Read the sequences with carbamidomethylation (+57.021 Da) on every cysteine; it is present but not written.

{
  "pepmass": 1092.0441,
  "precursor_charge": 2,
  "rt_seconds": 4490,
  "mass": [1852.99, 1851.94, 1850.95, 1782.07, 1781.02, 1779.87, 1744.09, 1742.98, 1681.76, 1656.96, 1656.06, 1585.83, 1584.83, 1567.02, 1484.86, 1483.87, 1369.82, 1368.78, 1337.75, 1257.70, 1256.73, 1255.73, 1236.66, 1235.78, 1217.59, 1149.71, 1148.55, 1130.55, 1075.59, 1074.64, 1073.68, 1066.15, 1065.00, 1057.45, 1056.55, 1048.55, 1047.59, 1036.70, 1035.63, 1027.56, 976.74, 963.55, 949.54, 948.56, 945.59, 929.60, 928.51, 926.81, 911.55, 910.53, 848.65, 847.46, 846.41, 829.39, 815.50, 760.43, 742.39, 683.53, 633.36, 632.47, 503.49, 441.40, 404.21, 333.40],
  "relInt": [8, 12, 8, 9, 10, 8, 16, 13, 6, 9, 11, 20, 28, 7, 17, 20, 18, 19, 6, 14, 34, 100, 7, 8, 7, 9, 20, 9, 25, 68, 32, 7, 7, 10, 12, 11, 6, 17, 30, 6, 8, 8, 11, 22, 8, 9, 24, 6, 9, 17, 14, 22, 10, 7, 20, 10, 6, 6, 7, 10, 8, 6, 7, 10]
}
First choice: AAAVQSATDLYGSTSQEVASVK
ID confidence: confident
Mods: none
Elemental formula: C92H151N25O36
Mass error: -0.8 ppm
Species: Thermaerobacillus caldiproteolyticus
Observed mass: 2182.074 Da
Stretches of unproven order: A2-Q5, Y11-G12, S20-K22
Fragment annotation: 333.40 -> y3, 404.21 -> y4, 441.40 -> b5, 503.49 -> y5, 632.47 -> y6, 683.53 -> b8-NH3, 760.43 -> y7, 815.50 -> b9, 829.39 -> y8-H2O, 847.46 -> y8, 848.65 -> y8 13C, 910.53 -> b10-H2O, 928.51 -> b10, 929.60 -> b10 13C, 948.56 -> y9, 949.54 -> y9 13C, 976.74 -> y19-H2O++, 1035.63 -> y10, 1036.70 -> y10 13C, 1047.59 -> y21-H2O++, 1056.55 -> y21++, 1073.68 -> b11-H2O, 1074.64 -> b11-NH3 or y11-H2O, 1130.55 -> b12-H2O, 1148.55 -> b12, 1149.71 -> b12 13C, 1217.59 -> b13-H2O, 1235.78 -> b13, 1236.66 -> b13 13C, 1255.73 -> y12, 1256.73 -> y12 13C, 1368.78 -> y13, 1369.82 -> y13 13C, 1483.87 -> y14, 1484.86 -> y14 13C, 1584.83 -> y15, 1585.83 -> y15 13C, 1656.06 -> y16, 1656.96 -> y16 13C, 1742.98 -> y17, 1744.09 -> y17 13C, 1779.87 -> b18, 1781.02 -> b18 13C, 1850.95 -> b19

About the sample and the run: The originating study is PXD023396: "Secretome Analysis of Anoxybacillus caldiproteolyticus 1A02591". Derived from Thermaerobacillus caldiproteolyticus. Sample conditions: strain: 1A02591; material: culture supernatant (secretome); medium: casein medium (0.3% casein, 0.2% yeast extract, artificial seawater, pH 7.5); time: 12 h growth at 55°C; extract: TCA/acetone precipitated proteins, trypsin digest; genome: JAEILW000000000. Protease: trypsin. The instrument in this experiment was LTQ Orbitrap Elite; ions were fragmented by CID. Fragments were measured at unit resolution, so match them within 0.5 m/z.